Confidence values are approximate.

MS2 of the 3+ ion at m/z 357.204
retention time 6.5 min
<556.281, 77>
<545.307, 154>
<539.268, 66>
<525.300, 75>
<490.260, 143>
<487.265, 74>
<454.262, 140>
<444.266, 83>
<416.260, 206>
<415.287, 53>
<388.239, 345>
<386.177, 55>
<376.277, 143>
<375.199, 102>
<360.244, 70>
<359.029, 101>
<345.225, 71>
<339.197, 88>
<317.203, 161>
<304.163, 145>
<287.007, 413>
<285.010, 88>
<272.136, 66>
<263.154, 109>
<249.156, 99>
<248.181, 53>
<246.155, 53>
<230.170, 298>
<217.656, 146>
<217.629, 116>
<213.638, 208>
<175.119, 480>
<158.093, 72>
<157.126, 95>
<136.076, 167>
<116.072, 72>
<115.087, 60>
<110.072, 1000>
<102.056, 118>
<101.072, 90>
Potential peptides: {"[+229.1629]-SAHEAVAR": "confident, 99%"}
PTMs: a TMT 6/10/11-plex tag on the N-terminus
Cleavages seen: 7 of 7
From protein: Protein phosphatase 1 regulatory subunit (Ppp1r3d, D3ZZ26)
Taxon: Rattus norvegicus
Observed mass: 1068.590 Da
Residues whose order the peaks leave open: none
Peak identities:
immonium E	102.056
immonium H	110.072
y1-NH3	158.093
y1	175.119
tag ion	230.170
y2	246.155
b3^2	263.154
b1	317.203
y3	345.225
a2	360.244
b2	388.239
y4	416.260
b3	525.300
y5	545.307

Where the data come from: The sample was taken from Rattus norvegicus. Experimental condition: material: adenohypophysis; multiplexed conditions: negative control and GnRH (gonadorelin) treated. Protease for the digest: trypsin. Instrument: Q Exactive HF, HCD.